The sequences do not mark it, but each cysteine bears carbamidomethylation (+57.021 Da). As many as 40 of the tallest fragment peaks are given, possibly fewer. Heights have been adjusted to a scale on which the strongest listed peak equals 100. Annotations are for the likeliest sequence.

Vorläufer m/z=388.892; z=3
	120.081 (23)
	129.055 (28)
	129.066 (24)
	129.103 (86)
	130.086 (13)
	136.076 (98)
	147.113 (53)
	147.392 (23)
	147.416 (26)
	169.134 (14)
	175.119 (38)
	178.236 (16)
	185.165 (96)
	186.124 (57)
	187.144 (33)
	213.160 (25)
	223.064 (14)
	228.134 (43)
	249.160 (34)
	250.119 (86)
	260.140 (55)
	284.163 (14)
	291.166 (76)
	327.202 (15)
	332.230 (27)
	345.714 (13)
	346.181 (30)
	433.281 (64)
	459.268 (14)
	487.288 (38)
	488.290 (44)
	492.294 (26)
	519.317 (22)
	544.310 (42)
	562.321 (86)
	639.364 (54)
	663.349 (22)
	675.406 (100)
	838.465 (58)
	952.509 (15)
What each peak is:
- y1 +K, 147.113
- y3 +GK, 332.230
- y4 +T, 433.281
- y5 +E, 562.321
- y6 +I, 675.406
- y7 +Y, 838.465
- y8 +N, 952.509
- b2 +VL, 213.160
- b3 +N, 327.202
- y1-18, 129.103
- y1-17, 130.086
- y5-18, 544.310
- a2, 185.165
- int(GK), 186.124
- int(LN), 228.134
- imm Y, 136.076
Candidate peptides:
- VLNYIETGKK, probability 0.99
Chemical formula: C53H89N13O16 | Calculated monoisotopic mass: 1163.6550 Da | Bonds covered: 7 of 9

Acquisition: Organisms in this study: Spodoptera frugiperda and Trichoplusia ni. Experimental condition: strain: High Five; material: cells; extract: tryptic peptides, high pH reversed-phase prefractionated; method: MaxQuant Andromeda peak list, HCD FTMS. Proteolysis: trypsin. These are deconvoluted peaks, so an ion of higher charge, the precursor included, can appear at its 1+ m/z.